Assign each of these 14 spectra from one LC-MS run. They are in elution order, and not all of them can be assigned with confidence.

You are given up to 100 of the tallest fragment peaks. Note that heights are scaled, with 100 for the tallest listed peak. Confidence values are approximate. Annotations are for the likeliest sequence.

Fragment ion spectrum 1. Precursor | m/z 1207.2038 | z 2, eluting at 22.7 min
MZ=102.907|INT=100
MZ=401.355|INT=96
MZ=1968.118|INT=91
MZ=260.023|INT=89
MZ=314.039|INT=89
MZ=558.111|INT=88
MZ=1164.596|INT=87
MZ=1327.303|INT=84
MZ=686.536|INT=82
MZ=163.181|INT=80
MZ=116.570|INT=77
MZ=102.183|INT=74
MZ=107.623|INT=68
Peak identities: 1968.118: b11
Possible sequences:
  [+304.2071]-YK[+304.2071]LLHILEFDSDRR (60%)

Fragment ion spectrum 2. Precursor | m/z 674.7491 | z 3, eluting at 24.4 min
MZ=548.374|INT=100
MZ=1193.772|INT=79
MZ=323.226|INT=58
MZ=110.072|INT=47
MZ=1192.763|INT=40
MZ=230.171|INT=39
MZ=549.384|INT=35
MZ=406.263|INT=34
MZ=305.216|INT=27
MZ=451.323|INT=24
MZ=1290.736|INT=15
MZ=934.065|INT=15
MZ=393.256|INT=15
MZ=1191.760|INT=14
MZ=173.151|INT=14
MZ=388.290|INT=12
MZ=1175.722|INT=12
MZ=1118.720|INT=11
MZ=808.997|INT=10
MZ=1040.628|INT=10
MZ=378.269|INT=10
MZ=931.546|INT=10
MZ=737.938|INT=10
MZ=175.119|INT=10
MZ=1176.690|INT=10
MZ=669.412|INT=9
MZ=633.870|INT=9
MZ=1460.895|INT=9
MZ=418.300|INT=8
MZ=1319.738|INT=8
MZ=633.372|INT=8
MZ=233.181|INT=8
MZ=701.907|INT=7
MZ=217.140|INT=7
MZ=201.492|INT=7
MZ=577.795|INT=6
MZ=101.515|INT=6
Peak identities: 548.374: y2, 406.263: b1, 305.216: intact tag, 451.323: y1, 1290.736: b9, 808.997: y12²⁺, 378.269: a1, 931.546: b5-NH3, 737.938: b11²⁺, 1460.895: y11
Possible sequences:
  [+304.2071]-TRLLC[+57.0215]GATLIAPK[+304.2071] (25%)

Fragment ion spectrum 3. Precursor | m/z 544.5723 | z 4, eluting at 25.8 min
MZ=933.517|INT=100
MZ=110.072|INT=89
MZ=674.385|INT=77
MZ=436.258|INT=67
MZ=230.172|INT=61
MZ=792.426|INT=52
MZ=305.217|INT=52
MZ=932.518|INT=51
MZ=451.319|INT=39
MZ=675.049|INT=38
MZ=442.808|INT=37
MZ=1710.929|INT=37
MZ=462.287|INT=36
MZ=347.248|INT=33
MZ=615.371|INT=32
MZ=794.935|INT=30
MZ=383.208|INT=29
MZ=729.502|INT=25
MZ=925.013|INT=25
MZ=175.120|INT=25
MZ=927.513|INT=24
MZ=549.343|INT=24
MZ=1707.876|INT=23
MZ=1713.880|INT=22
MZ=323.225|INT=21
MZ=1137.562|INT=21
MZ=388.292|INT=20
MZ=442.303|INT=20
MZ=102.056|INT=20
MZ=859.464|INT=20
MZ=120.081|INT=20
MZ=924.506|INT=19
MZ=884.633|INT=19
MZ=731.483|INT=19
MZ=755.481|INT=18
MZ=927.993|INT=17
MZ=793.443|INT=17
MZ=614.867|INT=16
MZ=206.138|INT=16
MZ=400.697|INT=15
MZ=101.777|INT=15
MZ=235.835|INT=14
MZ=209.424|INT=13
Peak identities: no ion series assigned
Possible sequences: not identified

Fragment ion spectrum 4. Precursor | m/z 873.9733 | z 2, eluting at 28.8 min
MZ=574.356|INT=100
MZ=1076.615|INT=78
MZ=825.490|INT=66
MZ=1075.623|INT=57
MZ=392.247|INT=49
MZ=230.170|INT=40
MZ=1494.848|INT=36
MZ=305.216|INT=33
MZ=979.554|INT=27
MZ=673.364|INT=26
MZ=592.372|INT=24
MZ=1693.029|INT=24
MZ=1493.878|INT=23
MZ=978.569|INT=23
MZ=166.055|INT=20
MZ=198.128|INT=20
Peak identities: no ion series assigned
Possible sequences: none found

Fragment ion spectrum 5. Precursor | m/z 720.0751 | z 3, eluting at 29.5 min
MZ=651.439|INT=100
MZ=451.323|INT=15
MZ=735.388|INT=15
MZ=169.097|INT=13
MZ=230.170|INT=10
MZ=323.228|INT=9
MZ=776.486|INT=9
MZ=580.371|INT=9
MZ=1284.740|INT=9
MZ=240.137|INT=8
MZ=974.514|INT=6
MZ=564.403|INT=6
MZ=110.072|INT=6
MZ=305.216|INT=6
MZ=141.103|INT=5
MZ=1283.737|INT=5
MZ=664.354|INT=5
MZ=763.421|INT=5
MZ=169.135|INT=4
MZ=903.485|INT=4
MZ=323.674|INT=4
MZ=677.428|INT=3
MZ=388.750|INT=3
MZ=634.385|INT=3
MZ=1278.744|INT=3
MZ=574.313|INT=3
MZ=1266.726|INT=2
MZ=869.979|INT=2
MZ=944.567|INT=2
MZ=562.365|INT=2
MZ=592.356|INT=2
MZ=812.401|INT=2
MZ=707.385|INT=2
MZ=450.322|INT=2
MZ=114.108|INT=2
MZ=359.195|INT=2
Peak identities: no ion series assigned
Possible sequences: unassigned

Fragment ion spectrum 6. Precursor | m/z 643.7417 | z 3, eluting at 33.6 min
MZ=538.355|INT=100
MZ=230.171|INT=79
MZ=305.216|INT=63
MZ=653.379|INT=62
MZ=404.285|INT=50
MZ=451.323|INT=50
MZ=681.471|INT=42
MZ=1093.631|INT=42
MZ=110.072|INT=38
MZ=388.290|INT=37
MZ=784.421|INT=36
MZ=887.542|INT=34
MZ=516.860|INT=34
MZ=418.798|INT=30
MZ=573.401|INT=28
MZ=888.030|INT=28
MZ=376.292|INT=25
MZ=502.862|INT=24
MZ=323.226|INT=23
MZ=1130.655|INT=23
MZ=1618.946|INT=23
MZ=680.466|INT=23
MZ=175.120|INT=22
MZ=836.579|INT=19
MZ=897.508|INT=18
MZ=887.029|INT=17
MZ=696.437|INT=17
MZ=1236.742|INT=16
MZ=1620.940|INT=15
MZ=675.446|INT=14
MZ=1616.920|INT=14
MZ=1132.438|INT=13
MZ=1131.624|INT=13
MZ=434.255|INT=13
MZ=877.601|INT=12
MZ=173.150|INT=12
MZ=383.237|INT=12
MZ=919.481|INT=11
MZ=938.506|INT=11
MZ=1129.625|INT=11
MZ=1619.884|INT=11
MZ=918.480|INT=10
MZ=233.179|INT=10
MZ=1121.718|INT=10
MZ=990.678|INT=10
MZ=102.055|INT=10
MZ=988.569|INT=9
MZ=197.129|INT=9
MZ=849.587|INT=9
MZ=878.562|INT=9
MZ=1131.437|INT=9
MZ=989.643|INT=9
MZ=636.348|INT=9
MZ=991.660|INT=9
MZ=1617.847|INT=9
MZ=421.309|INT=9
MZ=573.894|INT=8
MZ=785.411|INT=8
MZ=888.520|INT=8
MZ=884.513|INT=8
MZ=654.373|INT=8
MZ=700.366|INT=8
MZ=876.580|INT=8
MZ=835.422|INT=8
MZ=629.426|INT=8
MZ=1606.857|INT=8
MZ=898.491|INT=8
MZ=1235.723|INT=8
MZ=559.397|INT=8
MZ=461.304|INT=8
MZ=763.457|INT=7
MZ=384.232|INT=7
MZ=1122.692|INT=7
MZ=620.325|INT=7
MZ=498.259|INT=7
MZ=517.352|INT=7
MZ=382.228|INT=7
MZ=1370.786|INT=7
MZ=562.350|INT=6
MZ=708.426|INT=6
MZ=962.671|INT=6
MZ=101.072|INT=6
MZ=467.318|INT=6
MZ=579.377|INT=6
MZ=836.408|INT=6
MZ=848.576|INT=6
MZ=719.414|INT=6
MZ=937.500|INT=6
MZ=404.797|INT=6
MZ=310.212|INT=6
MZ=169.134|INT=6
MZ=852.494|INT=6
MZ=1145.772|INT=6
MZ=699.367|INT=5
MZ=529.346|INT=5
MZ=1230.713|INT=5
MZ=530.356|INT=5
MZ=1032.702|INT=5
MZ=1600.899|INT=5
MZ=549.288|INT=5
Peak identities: no ion series assigned
Possible sequences: unknown

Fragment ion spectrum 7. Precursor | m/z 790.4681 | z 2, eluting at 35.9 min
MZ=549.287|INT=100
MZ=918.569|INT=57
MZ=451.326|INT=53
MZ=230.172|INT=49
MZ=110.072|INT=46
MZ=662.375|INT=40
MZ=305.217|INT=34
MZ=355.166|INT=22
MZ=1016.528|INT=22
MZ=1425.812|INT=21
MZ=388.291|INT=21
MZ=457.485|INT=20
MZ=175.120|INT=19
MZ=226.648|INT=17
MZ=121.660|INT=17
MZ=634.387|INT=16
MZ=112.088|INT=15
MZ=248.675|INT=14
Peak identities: 549.287: b2, 918.569: y5, 451.326: y1, 662.375: b3, 305.217: intact tag, 355.166: internal PQE, 1016.528: b6, 634.387: a3
Possible sequences:
  [+304.2071]-EDLPQELK[+304.2071] (75%)

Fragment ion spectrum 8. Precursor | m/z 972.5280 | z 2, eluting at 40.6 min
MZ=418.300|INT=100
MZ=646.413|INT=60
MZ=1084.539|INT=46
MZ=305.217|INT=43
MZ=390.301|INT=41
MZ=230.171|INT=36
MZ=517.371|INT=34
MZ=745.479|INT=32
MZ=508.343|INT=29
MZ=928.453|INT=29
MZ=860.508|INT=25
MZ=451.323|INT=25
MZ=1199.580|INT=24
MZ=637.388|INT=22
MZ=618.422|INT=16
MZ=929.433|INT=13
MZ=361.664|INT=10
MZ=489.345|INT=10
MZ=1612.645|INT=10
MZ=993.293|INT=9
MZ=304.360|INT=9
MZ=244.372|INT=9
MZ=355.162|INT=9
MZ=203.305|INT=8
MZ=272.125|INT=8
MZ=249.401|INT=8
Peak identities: no ion series assigned
Possible sequences: no reliable match

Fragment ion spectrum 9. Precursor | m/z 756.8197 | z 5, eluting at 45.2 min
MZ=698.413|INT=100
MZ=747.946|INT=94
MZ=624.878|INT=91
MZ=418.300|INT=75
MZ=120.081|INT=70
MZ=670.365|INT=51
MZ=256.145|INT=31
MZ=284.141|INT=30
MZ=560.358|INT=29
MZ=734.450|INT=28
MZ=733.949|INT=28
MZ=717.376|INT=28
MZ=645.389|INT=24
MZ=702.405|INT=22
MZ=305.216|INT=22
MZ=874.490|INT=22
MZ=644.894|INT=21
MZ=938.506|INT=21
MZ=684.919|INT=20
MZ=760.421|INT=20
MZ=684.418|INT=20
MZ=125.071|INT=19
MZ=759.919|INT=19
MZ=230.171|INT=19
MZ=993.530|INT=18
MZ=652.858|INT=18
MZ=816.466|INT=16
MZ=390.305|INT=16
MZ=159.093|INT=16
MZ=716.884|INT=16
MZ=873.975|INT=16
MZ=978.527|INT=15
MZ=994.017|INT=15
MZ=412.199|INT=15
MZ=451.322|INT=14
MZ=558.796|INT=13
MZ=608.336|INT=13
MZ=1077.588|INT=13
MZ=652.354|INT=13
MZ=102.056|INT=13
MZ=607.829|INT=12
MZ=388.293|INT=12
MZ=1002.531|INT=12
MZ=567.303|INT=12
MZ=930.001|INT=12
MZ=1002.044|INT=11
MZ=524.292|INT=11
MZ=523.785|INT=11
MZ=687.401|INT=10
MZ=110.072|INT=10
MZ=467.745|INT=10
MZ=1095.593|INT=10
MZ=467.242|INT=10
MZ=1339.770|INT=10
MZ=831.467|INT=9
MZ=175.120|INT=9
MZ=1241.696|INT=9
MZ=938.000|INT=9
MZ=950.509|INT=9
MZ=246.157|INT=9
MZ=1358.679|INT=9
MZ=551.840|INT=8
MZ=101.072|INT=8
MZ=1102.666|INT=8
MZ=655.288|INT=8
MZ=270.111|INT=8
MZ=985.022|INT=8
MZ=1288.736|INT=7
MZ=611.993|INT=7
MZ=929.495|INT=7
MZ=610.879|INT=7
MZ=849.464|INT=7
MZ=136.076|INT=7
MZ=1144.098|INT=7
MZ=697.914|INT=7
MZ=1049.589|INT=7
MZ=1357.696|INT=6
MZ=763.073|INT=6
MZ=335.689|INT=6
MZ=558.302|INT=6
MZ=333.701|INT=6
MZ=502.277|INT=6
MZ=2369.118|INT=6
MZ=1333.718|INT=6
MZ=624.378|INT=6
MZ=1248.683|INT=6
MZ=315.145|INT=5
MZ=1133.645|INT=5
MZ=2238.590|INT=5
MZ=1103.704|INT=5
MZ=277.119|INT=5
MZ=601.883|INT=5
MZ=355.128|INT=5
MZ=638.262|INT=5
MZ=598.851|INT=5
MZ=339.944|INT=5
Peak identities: no ion series assigned
Possible sequences: unknown

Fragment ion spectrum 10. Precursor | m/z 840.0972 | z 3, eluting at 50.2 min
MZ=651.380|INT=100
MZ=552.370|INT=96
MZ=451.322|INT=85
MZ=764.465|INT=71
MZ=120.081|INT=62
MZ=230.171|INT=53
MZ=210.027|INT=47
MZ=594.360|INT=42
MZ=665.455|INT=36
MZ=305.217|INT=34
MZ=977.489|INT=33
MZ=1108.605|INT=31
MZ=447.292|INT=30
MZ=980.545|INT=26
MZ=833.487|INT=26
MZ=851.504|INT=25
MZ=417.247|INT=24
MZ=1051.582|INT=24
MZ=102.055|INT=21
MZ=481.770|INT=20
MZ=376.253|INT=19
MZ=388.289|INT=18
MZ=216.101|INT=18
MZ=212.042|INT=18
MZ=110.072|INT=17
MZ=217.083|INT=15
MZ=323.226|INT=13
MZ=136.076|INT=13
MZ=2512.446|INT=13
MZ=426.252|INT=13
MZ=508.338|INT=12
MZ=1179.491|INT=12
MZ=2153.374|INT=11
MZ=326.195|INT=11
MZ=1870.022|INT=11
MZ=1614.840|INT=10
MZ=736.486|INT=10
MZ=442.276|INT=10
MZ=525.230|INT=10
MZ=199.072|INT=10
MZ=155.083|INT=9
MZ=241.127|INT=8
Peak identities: no ion series assigned
Possible sequences: unidentified

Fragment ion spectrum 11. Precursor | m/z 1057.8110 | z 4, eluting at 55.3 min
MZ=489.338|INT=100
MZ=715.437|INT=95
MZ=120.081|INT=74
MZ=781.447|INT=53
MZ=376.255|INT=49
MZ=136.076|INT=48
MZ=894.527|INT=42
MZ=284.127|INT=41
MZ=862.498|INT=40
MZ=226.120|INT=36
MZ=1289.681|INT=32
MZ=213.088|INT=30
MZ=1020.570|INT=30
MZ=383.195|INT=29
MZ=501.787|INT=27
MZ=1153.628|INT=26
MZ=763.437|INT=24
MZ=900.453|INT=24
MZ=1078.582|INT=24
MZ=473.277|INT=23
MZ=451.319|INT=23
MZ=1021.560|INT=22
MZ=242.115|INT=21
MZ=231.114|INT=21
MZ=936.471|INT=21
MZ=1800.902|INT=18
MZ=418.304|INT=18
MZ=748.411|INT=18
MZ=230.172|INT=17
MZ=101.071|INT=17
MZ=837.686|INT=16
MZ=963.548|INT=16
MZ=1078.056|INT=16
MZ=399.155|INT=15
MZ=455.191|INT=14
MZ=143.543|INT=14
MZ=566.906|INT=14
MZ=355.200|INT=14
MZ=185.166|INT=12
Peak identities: no ion series assigned
Possible sequences: not identified

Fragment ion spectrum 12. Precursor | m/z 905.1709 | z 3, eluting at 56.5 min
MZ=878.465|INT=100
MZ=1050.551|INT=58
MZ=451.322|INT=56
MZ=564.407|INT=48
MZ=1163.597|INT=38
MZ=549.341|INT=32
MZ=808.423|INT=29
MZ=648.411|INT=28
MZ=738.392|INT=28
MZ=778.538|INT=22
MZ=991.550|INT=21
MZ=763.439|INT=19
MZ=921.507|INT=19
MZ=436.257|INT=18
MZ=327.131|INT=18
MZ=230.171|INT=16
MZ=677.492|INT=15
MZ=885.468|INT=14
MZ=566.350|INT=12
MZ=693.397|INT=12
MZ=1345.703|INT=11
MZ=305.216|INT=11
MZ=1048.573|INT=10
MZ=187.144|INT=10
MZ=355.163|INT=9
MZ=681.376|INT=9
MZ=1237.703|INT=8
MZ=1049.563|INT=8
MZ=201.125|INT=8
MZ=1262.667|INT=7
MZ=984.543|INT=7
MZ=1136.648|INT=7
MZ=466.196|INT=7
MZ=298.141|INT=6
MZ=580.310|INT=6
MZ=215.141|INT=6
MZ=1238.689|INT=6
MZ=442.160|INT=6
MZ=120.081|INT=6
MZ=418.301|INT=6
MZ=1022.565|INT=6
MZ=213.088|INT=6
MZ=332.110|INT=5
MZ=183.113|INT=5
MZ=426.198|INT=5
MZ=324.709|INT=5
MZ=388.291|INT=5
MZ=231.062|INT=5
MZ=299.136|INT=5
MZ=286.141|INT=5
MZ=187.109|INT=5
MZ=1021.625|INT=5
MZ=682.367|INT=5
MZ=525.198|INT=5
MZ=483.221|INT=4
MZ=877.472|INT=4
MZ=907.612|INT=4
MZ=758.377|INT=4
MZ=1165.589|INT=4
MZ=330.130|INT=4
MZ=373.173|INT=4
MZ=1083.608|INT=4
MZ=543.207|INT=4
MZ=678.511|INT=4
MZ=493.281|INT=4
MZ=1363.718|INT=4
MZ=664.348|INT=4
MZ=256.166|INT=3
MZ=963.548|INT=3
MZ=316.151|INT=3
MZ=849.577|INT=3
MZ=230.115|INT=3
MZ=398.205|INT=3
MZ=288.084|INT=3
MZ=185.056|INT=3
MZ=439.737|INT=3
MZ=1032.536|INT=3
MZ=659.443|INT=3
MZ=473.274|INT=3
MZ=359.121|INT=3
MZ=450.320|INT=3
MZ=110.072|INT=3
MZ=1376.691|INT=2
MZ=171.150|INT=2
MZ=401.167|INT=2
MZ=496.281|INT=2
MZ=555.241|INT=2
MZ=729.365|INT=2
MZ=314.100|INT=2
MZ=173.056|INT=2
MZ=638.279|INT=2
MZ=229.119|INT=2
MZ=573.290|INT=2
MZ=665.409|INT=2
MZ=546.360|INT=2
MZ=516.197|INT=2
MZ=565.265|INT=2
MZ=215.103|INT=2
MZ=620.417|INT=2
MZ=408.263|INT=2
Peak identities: no ion series assigned
Possible sequences: unassigned
Some peaks fit a peptide that may have been co-isolated: [+304.2071]-MLVDDIGDVTITNDGATILK[+304.2071], 3+, precursor 904.84. Ions: 451.322: y1, 549.341: b2, 564.407: y2, 648.411: b3, 677.492: y3, 763.439: b4, 778.538: y4, 849.577: y5, 878.465: b5, 991.550: b6, 1021.625: y7, 1048.573: b7, 1163.597: b8, 1262.667: b9, 1363.718: b10

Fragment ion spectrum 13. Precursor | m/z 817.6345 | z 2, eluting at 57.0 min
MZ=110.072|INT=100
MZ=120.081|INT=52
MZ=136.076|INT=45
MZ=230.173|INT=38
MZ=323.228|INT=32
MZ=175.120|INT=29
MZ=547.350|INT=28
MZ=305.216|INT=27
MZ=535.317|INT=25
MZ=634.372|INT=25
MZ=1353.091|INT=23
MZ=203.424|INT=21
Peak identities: no ion series assigned
Possible sequences: no peptide assigned

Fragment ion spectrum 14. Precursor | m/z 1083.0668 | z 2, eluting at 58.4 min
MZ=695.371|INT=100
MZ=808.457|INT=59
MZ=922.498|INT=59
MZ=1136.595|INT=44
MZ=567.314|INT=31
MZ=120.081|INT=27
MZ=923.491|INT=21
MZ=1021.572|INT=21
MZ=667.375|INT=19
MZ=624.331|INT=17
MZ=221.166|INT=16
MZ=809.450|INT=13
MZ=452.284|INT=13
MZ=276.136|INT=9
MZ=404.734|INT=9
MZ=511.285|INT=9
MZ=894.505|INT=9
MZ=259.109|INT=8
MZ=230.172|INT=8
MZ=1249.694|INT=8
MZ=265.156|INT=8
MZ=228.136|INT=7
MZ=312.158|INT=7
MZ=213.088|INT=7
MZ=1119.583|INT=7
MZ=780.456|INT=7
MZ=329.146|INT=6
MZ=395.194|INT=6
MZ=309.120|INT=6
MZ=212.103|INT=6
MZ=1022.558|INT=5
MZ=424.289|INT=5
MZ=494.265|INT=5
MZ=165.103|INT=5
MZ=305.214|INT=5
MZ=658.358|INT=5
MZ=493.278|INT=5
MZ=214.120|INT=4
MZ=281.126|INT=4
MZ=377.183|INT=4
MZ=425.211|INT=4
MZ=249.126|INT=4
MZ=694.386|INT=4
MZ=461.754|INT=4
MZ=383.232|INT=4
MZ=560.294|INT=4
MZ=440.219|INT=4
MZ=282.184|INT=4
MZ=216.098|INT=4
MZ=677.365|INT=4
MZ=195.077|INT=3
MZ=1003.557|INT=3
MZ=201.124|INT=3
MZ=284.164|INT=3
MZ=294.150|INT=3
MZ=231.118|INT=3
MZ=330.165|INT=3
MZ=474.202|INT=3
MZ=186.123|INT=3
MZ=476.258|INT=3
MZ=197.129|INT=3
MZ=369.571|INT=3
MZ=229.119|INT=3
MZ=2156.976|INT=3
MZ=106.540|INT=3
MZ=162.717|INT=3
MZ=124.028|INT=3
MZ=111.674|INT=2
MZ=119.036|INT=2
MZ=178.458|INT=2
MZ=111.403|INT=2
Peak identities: no ion series assigned
Possible sequences: no reliable match

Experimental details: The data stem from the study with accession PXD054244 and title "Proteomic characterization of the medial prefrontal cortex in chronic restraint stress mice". Taxon: Mus musculus. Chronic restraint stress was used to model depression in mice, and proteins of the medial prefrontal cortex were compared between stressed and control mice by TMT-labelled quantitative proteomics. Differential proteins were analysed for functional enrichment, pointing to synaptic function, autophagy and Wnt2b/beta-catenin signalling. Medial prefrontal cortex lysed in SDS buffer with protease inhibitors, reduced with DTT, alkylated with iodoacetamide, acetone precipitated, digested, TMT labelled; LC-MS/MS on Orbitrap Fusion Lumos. Sample details: material: medial prefrontal cortex. Digest: trypsin. Spectra were acquired on Orbitrap Fusion Lumos.